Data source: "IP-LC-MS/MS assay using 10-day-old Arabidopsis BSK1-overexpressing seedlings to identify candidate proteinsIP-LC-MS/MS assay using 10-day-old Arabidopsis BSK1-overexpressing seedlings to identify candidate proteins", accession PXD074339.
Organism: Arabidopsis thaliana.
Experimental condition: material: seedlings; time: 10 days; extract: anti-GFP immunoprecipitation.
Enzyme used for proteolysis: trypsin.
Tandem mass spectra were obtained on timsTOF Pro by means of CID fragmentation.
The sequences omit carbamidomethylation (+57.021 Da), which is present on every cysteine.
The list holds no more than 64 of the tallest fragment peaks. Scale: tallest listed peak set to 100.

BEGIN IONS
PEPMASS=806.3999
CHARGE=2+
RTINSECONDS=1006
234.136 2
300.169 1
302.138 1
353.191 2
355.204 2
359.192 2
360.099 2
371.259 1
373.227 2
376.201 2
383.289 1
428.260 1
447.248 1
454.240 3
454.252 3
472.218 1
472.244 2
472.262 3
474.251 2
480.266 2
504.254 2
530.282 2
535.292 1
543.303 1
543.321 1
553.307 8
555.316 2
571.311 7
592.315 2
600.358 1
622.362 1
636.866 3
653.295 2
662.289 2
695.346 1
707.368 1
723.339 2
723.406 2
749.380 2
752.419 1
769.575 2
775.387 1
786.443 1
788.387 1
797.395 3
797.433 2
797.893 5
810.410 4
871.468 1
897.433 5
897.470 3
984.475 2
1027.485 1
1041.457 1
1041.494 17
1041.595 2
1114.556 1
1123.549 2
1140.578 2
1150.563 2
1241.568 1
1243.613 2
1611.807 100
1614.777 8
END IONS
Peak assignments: 810.410 (y8), 897.433 (y9), 984.475 (y10), 1041.494 (y11), 1140.578 (y12), 472.244 (b5), 571.311 (b6), 1123.549 (y12-17), 353.191 (b4-18), 454.240 (b5-18), 553.307 (b6-18), 543.321 (a6), 797.395 (precursor-18^2+), 797.893 (precursor-17^2+), 1611.807 (precursor)
Sequences that fit:
  PTTATVGSSSSSSISSR (0.90)
Modified residues: none
Calculated monoisotopic mass: 1610.7748 Da
Precursor error: +6.5 ppm
Cleavages seen: 5 of 16
Precursor neutral mass: 1610.785 Da
Residues the ladder does not order: P1-T5, S10-R17